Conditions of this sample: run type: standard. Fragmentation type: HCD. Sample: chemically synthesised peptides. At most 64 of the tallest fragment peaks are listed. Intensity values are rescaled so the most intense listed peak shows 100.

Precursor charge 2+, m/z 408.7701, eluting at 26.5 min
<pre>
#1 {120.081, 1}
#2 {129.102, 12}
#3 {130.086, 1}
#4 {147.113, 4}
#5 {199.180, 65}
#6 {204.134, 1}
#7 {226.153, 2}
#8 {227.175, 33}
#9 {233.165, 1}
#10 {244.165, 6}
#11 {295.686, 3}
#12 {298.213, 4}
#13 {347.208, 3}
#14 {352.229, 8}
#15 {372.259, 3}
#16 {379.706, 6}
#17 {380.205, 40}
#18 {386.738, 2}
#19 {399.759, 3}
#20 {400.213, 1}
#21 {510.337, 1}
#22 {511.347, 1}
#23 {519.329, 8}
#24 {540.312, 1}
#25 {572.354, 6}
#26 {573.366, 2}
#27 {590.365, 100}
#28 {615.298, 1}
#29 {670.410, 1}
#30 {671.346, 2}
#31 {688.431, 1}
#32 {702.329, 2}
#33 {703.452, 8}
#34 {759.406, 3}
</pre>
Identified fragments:
y1 +K	147.11
y2 +P	244.17
y3 +K	372.26
y4 +F	519.33
y5 +A	590.37
y5++	295.69
y6 +I	703.45
y6++	352.23
b2 +LI	227.18
b3 +A	298.21
y1-H2O	129.10
y1-NH3	130.09
y2-H2O	226.15
a2	199.18
AFK internal	347.21
imm F	120.08
Best candidate: LIAFKPK
Reliability: 99%
Modifications: none | Calculated monoisotopic mass: 815.5269 Da | Error: -1.5 ppm | Intensity explained: 77%